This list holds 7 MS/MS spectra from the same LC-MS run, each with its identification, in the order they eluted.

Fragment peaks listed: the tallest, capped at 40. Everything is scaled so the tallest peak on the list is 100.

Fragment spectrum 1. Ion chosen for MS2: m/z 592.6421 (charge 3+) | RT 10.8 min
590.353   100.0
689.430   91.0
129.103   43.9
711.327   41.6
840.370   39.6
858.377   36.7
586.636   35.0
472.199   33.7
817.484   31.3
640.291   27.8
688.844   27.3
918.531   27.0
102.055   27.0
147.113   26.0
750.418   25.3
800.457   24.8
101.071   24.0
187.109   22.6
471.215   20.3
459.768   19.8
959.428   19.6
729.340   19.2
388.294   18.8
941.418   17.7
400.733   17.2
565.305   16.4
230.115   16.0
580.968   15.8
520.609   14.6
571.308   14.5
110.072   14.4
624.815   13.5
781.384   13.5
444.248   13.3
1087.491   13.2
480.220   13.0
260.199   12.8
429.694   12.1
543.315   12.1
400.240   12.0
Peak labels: 101.07 (imm. Q), 102.06 (a1), 129.10 (y1-H2O), 147.11 (y1), 187.11 (VS internal), 230.12 (TQ internal), 260.20 (y2), 388.29 (y3), 400.24 (y7-H2O^2), 400.73 (y7-NH3^2), 429.69 (b8^2), 444.25 (SDKI internal), 459.77 (y8^2), 471.22 (b9-H2O^2), 472.20 (b4-H2O), 480.22 (b9^2), 571.31 (prec-CH4SO^3), 586.64 (prec-H2O^3), 590.35 (y5), 640.29 (b6-H2O), 689.43 (y6), 711.33 (b7-H2O), 729.34 (b7), 750.42 (y14^2), 800.46 (y7-NH3), 817.48 (y7), 840.37 (b8-H2O), 858.38 (b8), 918.53 (y8), 941.42 (b9-H2O), 959.43 (b9), 1087.49 (b10)
First choice: EM[Oxidation]GRPAAETQVSDKIK
P(correct): 0.99

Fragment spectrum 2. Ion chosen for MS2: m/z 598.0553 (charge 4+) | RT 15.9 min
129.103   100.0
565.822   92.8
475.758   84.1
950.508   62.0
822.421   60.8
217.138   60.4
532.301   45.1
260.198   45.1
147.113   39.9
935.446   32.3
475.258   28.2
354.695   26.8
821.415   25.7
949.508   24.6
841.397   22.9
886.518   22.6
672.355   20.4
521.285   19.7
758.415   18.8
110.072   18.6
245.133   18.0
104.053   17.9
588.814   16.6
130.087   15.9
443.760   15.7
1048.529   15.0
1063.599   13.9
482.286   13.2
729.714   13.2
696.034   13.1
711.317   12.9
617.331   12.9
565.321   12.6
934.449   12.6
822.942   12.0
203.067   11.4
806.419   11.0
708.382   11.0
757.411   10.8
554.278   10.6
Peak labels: 129.10 (y1-H2O), 130.09 (y1-NH3), 147.11 (y1), 203.07 (b2), 617.33 (y11^2), 672.36 (y19^3), 696.03 (y20^3), 729.71 (y21^3), 950.51 (y18^2)
First choice: SDTADGAKPDVVIDAQATRTETK
P(correct): 0.90

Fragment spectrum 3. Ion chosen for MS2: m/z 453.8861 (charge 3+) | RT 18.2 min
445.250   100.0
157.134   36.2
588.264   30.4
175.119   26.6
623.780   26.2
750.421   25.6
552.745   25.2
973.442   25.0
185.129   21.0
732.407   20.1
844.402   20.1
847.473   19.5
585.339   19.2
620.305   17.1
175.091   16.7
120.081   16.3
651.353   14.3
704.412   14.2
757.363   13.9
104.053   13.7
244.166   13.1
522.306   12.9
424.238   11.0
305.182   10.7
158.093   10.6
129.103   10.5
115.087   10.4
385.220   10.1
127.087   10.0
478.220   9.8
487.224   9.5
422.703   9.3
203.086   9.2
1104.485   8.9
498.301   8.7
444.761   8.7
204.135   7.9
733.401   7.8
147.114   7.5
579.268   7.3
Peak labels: 104.05 (imm. M), 129.10 (y1-H2O), 147.11 (y1), 157.13 (a2), 175.09 (AM-CO internal), 185.13 (b2), 203.09 (AM internal), 204.14 (y2), 305.18 (y3), 422.70 (y7^2), 478.22 (y8-H2O^2), 487.22 (y8^2), 552.75 (y9^2), 588.26 (y10^2), 620.31 (y5), 623.78 (y11^2), 757.36 (y6), 844.40 (y7), 973.44 (y8), 1104.49 (y9)
First choice: LAAMESHWETGK
P(correct): 0.99
Probably co-isolated: RVELSFR, charge 2, m/z 453.76; its peaks: 175.12 (y1), 385.22 (b3), 522.31 (y4), 585.34 (b5), 651.35 (y5), 732.41 (b6), 750.42 (y6)

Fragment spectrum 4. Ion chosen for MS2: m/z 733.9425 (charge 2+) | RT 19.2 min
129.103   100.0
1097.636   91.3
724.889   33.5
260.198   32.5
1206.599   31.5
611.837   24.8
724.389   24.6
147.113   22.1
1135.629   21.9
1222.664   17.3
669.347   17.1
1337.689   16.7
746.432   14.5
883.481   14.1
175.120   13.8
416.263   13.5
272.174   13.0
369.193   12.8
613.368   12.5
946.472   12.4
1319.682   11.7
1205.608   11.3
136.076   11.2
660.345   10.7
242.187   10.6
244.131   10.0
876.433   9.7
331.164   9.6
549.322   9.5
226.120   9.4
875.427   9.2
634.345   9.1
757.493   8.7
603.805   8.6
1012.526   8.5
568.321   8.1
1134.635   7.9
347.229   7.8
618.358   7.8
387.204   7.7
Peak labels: 175.12 (y1), 549.32 (y9^2), 613.37 (y10^2), 757.49 (y6), 1097.64 (y9)
First choice: AGLKPQDKLDIIR
P(correct): 0.90

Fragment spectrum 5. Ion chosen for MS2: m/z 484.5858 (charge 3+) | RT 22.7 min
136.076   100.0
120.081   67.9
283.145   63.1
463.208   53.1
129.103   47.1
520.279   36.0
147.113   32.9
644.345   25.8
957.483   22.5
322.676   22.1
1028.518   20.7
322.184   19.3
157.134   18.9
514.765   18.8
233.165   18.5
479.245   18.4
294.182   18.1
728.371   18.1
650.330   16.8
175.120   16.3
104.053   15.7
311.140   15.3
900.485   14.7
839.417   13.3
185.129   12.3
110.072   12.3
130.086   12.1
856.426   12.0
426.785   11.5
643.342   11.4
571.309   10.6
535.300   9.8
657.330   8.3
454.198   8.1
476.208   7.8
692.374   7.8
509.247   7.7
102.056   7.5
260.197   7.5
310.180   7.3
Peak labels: 102.06 (imm. E), 110.07 (imm. H), 120.08 (imm. F), 129.10 (y1-H2O), 130.09 (y1-NH3), 136.08 (imm. Y), 147.11 (y1), 157.13 (IA-CO internal), 185.13 (IA internal), 283.15 (a2), 294.18 (y2), 311.14 (b2), 479.25 (y8^2), 514.77 (y9^2), 520.28 (y4), 571.31 (y10^2), 728.37 (y6), 957.48 (y8), 1028.52 (y9)
First choice: YFIATQAHPEFK
P(correct): 0.99

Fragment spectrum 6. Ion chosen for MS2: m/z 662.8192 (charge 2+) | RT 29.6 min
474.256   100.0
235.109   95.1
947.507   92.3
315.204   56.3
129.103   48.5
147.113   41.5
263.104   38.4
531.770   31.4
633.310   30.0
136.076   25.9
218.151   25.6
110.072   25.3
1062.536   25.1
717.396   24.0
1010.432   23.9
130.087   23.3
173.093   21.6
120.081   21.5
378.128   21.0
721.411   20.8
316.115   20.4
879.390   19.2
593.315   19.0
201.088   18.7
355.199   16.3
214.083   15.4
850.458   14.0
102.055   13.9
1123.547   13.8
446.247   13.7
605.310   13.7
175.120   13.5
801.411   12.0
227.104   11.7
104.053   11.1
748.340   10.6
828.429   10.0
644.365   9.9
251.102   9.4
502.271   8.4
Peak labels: 102.06 (imm. E), 104.05 (imm. M), 120.08 (imm. F), 129.10 (y1-H2O), 130.09 (y1-NH3), 147.11 (y1), 218.15 (y2), 227.10 (PE internal), 235.11 (a2), 263.10 (b2), 315.20 (y3), 355.20 (PEK internal), 378.13 (b3), 446.25 (y4), 474.26 (y8^2), 502.27 (PEKF internal), 531.77 (y9^2), 593.32 (y5), 605.31 (y10^2), 633.31 (PEKFM internal), 721.41 (y6), 850.46 (y7), 879.39 (b7), 947.51 (y8), 1010.43 (b8), 1062.54 (y9)
First choice: DFDPEKFMPAK
P(correct): 0.99

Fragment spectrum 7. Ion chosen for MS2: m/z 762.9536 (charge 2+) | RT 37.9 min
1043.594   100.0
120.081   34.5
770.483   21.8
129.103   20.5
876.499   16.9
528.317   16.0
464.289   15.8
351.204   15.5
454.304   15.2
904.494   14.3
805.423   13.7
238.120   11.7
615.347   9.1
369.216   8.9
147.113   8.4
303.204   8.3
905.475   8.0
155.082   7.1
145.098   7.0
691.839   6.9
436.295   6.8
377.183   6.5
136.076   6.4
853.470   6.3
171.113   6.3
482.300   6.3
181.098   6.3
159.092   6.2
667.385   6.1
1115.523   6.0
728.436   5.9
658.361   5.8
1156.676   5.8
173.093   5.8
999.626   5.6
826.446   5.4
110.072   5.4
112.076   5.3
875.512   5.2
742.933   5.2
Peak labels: 120.08 (imm. F), 129.10 (y1-H2O), 147.11 (y1), 155.08 (GP internal), 171.11 (b2), 351.20 (b4-H2O), 369.22 (b4), 454.30 (a5), 464.29 (b5-H2O), 482.30 (b5), 528.32 (y5), 615.35 (y6), 728.44 (y7), 875.51 (y8), 1043.59 (y10), 1156.68 (y11)
First choice: LGPTLPAFLSPNVAK
P(correct): 0.90

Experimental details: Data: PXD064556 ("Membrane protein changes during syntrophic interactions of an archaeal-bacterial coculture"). The study covers Nitratidesulfovibrio vulgaris str. Hildenborough and Methanococcus maripaludis S2. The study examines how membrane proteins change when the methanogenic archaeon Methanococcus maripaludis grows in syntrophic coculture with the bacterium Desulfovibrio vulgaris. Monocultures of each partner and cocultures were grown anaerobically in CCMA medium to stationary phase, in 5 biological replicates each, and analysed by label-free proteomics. The sample: material: whole cells; medium: CCMA medium, anaerobic, 37 °C; time: stationary phase. Protease used: trypsin. Mass spectrometer Orbitrap Exploris 480, fragmentation HCD.